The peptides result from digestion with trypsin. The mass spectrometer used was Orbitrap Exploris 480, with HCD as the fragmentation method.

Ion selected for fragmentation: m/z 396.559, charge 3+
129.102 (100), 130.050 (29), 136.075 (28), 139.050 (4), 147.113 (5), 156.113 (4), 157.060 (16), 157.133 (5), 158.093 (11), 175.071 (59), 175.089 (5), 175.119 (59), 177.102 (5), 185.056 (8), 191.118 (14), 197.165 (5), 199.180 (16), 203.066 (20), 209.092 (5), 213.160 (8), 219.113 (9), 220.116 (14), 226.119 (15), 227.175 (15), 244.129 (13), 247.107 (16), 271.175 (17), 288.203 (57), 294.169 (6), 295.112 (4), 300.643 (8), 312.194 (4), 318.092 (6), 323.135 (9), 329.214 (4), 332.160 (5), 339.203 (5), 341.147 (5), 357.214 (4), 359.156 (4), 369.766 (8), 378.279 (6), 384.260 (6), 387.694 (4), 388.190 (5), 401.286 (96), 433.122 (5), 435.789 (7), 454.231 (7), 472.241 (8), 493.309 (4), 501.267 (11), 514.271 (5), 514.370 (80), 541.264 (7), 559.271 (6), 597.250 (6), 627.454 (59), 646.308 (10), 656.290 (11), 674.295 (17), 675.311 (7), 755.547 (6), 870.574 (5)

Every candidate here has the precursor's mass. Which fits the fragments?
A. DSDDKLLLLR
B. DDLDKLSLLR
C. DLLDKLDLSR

A, i.e. DSDDKLLLLR. In terms of matched b and y ions, the counts are 14 for A, 3 for B and 1 for C.

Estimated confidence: 99%
Labelled peaks: 401.29 [y3], 514.37 [y4], 627.45 [y5], 175.07 [a2], 175.12 [y1], 288.20 [y2], 203.07 [b2], 271.18 [y2-NH3], 674.30 [b6], 199.18 [internal LL-CO], 227.18 [internal LL], 244.13 [internal DK], 656.29 [b6-H2O], 158.09 [y1-NH3], 646.31 [a6], 472.24 [internal DDKL], 369.77 [y6-NH3^2], 185.06 [b2-H2O], 435.79 [y7^2], 755.55 [y6], 378.28 [y6^2], 318.09 [b3], 384.26 [y3-NH3], 870.57 [y7], 433.12 [b4], 359.16 [internal DDK], 357.21 [internal DKL], 493.31 [y8^2]